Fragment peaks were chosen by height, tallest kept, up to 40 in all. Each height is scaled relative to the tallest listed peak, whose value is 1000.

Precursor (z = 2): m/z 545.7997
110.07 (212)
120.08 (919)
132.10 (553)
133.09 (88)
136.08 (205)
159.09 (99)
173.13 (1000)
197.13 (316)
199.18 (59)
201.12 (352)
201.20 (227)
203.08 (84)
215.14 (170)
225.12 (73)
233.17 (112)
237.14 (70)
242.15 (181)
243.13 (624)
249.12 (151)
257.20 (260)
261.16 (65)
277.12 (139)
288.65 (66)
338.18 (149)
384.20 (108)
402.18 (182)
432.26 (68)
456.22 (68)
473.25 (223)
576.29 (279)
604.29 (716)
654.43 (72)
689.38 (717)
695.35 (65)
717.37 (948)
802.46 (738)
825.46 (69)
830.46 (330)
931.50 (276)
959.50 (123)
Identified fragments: [(132.10, "y1"), (243.13, "y2-H2O"), (456.22, "b4-NH3"), (473.25, "b4"), (576.29, "a5"), (604.29, "b5"), (689.38, "a6"), (717.37, "b6"), (802.46, "a7"), (830.46, "b7"), (931.50, "a8"), (959.50, "b8")]
Plausible peptides:
  TRTNMLLEL 0.99
PTMs: none
Elemental formula: C46H83N13O15S
Theoretical neutral mass: 1089.5852 Da
Precursor error: -0.4 ppm
Share of listed intensity explained: 50%
Bond coverage: 5 of 8
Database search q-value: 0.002
From protein: E3 ubiquitin-protein ligase RNF181 (RNF181, Q9P0P0)
Position in protein: 19-27

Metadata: The origin of the sample is Homo sapiens. The peptides under study were measured in the absence of a protease digestion step. MS used: orbitrap.